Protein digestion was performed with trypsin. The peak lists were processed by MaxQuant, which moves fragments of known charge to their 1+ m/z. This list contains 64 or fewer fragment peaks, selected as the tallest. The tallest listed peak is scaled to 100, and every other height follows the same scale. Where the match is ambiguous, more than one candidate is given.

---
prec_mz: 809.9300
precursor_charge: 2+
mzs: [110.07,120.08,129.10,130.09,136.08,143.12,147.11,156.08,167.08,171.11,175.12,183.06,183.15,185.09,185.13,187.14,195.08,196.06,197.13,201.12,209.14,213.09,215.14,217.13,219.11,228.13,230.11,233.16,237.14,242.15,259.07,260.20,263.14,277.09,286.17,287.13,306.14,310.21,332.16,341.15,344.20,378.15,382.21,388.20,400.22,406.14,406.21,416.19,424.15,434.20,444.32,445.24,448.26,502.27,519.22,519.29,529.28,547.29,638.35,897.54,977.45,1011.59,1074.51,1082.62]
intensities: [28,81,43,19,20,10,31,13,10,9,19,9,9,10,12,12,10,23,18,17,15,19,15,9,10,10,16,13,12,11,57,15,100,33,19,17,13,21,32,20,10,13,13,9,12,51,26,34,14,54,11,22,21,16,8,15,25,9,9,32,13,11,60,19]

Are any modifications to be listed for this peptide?
Yes, as follows: oxidation on M2.

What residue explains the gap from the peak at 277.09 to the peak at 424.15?
The residue matching the gap of 147.06 is phenylalanine (F), residue mass 147.07.

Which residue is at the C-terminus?
Lysine, i.e. K.

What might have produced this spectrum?
EM(+15.99)FLANPDQLALLK, probability 99%

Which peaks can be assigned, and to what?
ion	m/z
immonium F	120.08
y1-H2O	129.10
y1-NH3	130.09
y1	147.11
b2-CH4SO	213.09
b2-H2O	259.07
y2	260.20
b2	277.09
int. PDQ	341.15
b3-H2O	406.14
b3	424.15
y4	444.32
b4-H2O	519.22
int. PDQLAL	638.35
y8	897.54
y9	1011.59
y10	1082.62

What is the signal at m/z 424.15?
The peak at m/z 424.15 belongs to b3, i.e. the first 3 residues (EMF), charge 1+.

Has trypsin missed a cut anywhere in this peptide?
None present.

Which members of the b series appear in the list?
b2 and b3.

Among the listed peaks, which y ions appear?
y1, y2, y4, y8, y9 and y10.